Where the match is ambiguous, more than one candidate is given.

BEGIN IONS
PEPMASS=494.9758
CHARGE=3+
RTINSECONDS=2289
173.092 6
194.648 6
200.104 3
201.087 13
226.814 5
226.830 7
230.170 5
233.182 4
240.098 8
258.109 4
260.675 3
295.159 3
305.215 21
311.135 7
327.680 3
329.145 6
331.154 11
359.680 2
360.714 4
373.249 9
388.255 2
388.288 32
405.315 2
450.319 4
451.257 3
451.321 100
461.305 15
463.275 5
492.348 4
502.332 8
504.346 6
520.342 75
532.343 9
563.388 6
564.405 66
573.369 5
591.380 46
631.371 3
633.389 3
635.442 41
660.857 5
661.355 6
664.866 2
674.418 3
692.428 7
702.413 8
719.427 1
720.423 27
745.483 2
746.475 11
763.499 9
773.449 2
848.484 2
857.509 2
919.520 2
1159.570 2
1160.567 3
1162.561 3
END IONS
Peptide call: SK[TMTpro]AEQALK[TMTpro] (prob. 99%)
Calculated mass: 1481.9063 Da; Precursor error: -0.5 ppm; Bond coverage: 6 of 7; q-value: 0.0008; Measured neutral mass: 1481.906 Da; Order taken from the database: S1-K2
Peak identities: int AE-CO 173.092, int QA 200.104, int AE 201.087, int EQ-H2O 240.098, int EQ 258.109, b2++ 260.675, whole tag 305.215, int AEQ-H2O 311.135, int AEQ 329.145, b4++ 360.714, b6-H2O++ 451.257, y1 451.321, a2 492.348, b2-H2O 502.332, int K[TMTpro]A 504.346, b2 520.342, a3 563.388, y2 564.405, b3-H2O 573.369, b3 591.380, int K[TMTpro]AE 633.389, y3 635.442, a4 692.428, b4-H2O 702.413, b4 720.423, y4-NH3 746.475, y4 763.499, b5 848.484, b6 919.520

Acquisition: Protein cleavage by trypsin. Instrument for these spectra: Orbitrap Fusion Lumos.